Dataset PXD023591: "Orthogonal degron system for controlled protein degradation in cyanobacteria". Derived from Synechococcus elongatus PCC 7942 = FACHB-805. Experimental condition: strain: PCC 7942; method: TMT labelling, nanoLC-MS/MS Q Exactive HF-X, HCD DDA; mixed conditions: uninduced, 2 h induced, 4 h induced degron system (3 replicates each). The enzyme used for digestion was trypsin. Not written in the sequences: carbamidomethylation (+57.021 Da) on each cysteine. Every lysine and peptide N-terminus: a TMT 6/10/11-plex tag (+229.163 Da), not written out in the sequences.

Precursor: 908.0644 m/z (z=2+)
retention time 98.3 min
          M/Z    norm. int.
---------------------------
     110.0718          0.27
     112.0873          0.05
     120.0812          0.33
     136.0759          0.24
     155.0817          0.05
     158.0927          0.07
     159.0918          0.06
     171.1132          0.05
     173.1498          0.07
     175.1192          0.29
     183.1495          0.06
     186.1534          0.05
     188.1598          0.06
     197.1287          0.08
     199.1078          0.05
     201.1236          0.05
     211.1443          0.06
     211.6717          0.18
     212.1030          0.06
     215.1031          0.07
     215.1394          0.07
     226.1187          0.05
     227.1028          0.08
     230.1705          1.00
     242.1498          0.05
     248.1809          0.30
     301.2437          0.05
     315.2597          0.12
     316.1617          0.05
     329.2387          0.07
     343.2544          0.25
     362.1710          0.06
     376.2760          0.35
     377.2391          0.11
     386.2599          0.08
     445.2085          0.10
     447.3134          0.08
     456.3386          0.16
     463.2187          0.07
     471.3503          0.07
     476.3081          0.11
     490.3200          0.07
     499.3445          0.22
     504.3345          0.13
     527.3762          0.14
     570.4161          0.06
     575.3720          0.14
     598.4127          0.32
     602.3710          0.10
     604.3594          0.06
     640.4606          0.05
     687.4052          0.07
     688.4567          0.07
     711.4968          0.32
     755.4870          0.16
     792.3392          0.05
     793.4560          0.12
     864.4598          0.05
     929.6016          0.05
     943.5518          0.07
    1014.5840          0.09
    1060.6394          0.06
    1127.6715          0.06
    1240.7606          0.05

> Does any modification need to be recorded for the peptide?
None.

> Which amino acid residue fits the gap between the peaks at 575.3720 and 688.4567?
The distance between the peaks is 113.0847, which fits the residue mass of leucine or isoleucine (L/I), 113.0841.

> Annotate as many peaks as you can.
y1 +K 376.2760 | y2 +A 447.3134 | y3 +G 504.3345 | y4 +A 575.3720 | y5 +I 688.4567 | y8 +GAL 929.6016 | y9 +M 1060.6394 | b1 +L 343.2544 | b2 +I 456.3386 | b3 +A 527.3762 | b4 +L 640.4606 | b5 +D 755.4870 | b7 +MG 943.5518 | b8 +A 1014.5840 | b9 +L 1127.6715 | b10 +I 1240.7606 | a1 315.2597 | int GAL 242.1498 | tag ion 230.1705

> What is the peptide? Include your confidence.
LIALDMGALIAGAK
Conf.: very strong, 99%

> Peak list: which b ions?
b1, b2, b3, b4, b5, b7, b8, b9 and b10.